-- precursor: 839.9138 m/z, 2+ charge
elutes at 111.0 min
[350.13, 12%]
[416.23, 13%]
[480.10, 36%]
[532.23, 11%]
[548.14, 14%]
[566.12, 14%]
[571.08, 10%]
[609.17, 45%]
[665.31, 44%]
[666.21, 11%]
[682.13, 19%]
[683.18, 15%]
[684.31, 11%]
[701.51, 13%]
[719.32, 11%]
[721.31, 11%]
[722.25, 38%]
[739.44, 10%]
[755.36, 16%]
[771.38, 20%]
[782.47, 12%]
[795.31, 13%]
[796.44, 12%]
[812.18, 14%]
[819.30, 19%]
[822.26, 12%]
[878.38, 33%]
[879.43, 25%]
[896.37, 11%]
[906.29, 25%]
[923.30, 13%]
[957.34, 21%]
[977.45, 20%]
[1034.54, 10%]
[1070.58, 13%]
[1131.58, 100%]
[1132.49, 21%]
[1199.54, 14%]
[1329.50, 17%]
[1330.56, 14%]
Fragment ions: y4+ (480.10), y5+ +E (609.17), y6+ +L (722.25), y8+ +AL (906.29), y9+ +Q (1034.54), y10+ +P (1131.58), y10++ (566.12), y12+ +PT (1329.50), y12++ (665.31), b3+ +YGE (350.13), b5+ +PT (548.14), b9+ (957.34), b10+ +L (1070.58), b11+ +E (1199.54), y10+ 13C (1132.49), y12+ 13C (1330.56)
Rank 1: YGEPTPQALLESAM(ox)R (confidence 99%)
Elemental formula: C72H115N19O25S; Theoretical neutral mass: 1677.8032 Da; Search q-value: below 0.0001; Protein match: 4-hydroxy-3-methylbut-2-en-1-yl diphosphate synthase (flavodoxin) (ispG, P62622); Location: 149-163

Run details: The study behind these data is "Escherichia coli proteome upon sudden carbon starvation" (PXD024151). Species sampled: Escherichia coli. Recorded for this sample: material: cells. Digestion: trypsin. Fragment spectra were generated by CID and measured on LTQ Orbitrap Elite. Fragment tolerance: 0.5 m/z.